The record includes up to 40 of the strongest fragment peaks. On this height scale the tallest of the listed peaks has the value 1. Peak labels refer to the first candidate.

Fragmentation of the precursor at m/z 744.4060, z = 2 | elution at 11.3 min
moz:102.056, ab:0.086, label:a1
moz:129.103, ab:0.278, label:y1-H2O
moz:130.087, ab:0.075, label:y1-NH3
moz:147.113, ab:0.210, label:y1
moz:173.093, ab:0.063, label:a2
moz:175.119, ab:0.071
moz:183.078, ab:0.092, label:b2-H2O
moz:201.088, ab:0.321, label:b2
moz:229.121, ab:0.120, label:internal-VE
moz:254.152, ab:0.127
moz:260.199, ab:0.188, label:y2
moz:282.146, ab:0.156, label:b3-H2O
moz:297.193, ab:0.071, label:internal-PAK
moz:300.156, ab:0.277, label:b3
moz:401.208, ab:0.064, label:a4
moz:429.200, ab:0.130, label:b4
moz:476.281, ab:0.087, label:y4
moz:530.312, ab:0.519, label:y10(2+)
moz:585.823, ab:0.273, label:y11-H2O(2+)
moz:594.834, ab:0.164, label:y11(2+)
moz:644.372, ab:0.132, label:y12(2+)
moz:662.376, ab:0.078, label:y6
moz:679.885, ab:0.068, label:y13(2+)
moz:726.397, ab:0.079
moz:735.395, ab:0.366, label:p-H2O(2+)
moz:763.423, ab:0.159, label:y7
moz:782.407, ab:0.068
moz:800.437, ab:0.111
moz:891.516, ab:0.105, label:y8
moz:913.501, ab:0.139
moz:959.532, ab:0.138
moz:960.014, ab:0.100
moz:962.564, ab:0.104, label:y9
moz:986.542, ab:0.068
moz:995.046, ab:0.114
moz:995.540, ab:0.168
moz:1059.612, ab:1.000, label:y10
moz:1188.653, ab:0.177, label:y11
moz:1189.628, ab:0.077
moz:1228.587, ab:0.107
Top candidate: EAVEPAKTSVSELK [0.99]
Modified residues: none
Elemental formula: C64H110N16O24
Mass error: +6.4 ppm
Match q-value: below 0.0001
From protein: ATP-dependent helicase/nuclease subunit A (addA, A0A8S0XXK1)
Protein positions: 1226-1239
Neutral mass: 1486.797 Da
Stretches of unproven order: S9-V10, S11-E12

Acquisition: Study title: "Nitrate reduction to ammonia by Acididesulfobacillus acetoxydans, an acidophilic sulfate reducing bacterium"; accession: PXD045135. The sample was taken from Acididesulfobacillus acetoxydans. Sample conditions: strain: DSM 29876; material: cells; medium: anoxic basal medium with glycerol and yeast extract; time: mid-exponential phase; treatment: nitrate as electron acceptor (20 mM nitrate). Protein cleavage by trypsin. Fragmentation: HCD; instrument: Orbitrap Exploris 480.